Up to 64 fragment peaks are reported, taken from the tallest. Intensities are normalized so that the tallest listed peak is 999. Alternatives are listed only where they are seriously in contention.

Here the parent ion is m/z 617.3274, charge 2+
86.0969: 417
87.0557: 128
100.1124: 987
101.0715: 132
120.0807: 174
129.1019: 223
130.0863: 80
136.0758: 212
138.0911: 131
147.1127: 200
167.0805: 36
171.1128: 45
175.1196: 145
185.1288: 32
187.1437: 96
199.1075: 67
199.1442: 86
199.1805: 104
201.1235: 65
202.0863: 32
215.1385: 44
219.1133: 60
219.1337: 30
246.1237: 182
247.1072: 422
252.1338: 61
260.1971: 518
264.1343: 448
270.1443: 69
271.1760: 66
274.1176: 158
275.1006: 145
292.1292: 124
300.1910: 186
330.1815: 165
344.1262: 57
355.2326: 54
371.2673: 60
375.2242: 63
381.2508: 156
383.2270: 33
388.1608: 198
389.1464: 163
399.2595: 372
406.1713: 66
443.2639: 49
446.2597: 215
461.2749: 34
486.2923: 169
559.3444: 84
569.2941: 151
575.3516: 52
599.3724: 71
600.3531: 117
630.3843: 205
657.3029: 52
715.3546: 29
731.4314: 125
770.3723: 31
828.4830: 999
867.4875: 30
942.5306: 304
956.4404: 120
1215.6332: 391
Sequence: QYNPTAIADLK [very strong]
Modified residues: none
Formula: C55H88N14O18
Calculated mass: 1232.6401 Da
Intensity explained: 56%
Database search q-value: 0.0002
Organism: Flavobacterium johnsoniae
Neutral mass: 1232.640 Da
Fragment assignments: y8 828.48; y2 260.20; a2 264.13; immonium L/I 86.10; y9 942.53; y1-H2O 129.10; y4 446.26; immonium Y 136.08; y6 630.38; y1 147.11; b3-H2O 388.16; b3-NH3 389.15; b2-H2O 274.12; internal PTAIAD 569.29; b2-NH3 275.10; a1 101.07; immonium N 87.06; y7 731.43; b2 292.13; b9-H2O 956.44; y5 559.34; y1-NH3 130.09; internal PTA 270.14; internal PT 199.11; b3 406.17; y3 375.22; internal PTA-H2O 252.13; b6-H2O 657.30; internal PT-CO 171.11; internal PTAI 383.23; internal AI 185.13

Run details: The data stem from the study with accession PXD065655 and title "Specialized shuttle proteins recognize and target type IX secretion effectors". The sample comes from Flavobacterium johnsoniae. Sample details: strain: CJ1827 (streptomycin-resistant derivative of ATCC 17061); material: cell lysate; medium: Casitone Yeast Extract (CYE); extract: anti-GFP co-immunoprecipitation after DSSO cross-linking. Proteins were proteolysed with trypsin. MS used: Q Exactive Plus. The peak lists were processed by MaxQuant, which moves fragments of known charge to their 1+ m/z.